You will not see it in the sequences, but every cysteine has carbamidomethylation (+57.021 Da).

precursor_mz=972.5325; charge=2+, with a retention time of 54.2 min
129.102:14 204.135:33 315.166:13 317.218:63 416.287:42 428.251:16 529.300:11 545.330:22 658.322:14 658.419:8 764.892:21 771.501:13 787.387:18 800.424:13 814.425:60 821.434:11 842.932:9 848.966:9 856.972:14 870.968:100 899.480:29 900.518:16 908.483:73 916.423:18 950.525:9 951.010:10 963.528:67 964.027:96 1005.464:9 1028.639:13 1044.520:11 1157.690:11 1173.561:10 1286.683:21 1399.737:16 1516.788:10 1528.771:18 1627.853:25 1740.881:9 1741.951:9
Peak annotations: 204.135 -> y2, 317.218 -> y3, 416.287 -> y4, 545.330 -> y5, 658.419 -> y6, 771.501 -> y7, 1028.639 -> y9, 1157.690 -> y10, 908.483 -> y16^2+, 315.166 -> b3, 428.251 -> b4, 529.300 -> b5, 787.387 -> b7, 916.423 -> b8, 1044.520 -> b9, 1173.561 -> b10, 1399.737 -> b12, 1528.771 -> b13, 764.892 -> b13^2+, 1627.853 -> b14, 814.425 -> b14^2+, 870.968 -> b15^2+, 899.480 -> b16^2+, 129.102 -> y1-H2O, 963.528 -> precursor-H2O^2+, 964.027 -> precursor-NH3^2+
Peptide: KGELTQ(+0.98)EEKELLEVIGK
Estimated confidence: 0.99
PTMs: deamidation on Q6; Molecular formula: C85H146N20O31; Theoretical neutral mass: 1943.0463 Da; Explained intensity: 84%; Cleavages seen: 14 of 16; Order not fixed by the main ion series: G2-E3, Q6-E7

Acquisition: The sample was sourced from Homo sapiens. Protease used: trypsin. Precursors were fragmented using HCD.